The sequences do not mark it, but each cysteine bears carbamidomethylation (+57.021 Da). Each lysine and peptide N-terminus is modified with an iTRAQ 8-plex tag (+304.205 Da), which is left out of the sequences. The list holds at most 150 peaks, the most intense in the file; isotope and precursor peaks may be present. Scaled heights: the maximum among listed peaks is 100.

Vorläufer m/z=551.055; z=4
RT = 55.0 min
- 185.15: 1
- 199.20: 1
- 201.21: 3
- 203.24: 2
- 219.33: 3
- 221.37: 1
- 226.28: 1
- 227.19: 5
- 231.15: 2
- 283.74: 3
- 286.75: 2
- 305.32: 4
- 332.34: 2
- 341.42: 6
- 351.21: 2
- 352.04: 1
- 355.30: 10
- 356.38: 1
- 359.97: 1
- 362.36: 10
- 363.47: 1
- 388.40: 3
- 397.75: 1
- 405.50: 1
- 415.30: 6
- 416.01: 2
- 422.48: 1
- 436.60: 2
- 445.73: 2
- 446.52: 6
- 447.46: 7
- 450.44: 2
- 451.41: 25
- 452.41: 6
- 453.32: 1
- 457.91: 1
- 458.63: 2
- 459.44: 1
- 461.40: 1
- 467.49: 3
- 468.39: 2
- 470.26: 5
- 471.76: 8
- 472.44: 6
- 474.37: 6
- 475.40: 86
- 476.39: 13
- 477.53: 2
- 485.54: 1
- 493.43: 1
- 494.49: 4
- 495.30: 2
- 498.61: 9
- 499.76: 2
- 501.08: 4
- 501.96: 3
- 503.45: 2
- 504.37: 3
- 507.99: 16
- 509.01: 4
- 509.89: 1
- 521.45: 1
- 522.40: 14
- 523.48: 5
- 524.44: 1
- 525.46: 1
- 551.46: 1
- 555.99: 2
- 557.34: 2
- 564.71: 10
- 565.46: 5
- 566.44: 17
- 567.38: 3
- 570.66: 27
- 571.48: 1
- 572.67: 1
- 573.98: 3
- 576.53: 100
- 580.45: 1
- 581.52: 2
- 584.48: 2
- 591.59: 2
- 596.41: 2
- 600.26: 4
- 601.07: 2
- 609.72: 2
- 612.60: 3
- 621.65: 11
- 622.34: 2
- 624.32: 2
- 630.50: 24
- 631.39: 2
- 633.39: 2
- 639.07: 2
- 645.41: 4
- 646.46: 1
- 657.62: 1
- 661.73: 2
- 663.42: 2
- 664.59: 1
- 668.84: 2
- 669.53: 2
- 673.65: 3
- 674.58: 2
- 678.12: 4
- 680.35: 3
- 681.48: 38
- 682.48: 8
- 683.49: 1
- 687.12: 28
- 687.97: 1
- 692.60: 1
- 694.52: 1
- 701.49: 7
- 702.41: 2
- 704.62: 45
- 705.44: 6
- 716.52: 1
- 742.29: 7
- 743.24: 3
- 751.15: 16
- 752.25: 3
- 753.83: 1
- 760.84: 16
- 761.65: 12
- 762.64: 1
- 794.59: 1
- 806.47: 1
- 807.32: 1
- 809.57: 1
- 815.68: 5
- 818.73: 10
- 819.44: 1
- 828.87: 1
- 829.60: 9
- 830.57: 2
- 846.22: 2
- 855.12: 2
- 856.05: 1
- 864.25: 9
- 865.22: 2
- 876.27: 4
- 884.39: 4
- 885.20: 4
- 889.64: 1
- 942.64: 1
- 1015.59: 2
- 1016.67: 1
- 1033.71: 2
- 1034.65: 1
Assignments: 451.41 = y_1, 566.44 = y_2, 681.48 = y_3, 630.50 = y_8^2, 687.12 = y_9^2, 751.15 = y_10^2, 864.25 = y_12^2, 576.53 = y_12^3, 362.36 = b_1, 475.40 = b_2, 701.49 = b_4, 829.60 = b_5, 704.62 = b_10^2, 760.84 = b_11^2, 818.73 = b_12^2, 663.42 = y_3-18, 621.65 = y_8-18^2, 447.46 = a_2, 363.47 = b_1 iso1, 452.41 = y_1 iso1, 476.39 = b_2 iso1, 567.38 = y_2 iso1, 682.48 = y_3 iso1, 702.41 = b_4 iso1, 830.57 = b_5 iso1
Proposed sequence: GLPEQLQEHAIDDK, probability 99%
Elemental formula: C82[13C]14H157N25[15N]2O31 | Explained intensity: 57% | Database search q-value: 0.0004 | Neutral mass: 2200.191 Da | Order taken from the database: P3-E4, Q7-A10

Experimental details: This one is from Rattus rattus. Experimental condition: material: INS-1E insulinoma cells; strain: INS-1E. Protein cleavage by trypsin. Precursors were fragmented using CID; instrument: LTQ Orbitrap Velos. Fragment tolerance: 0.5 m/z.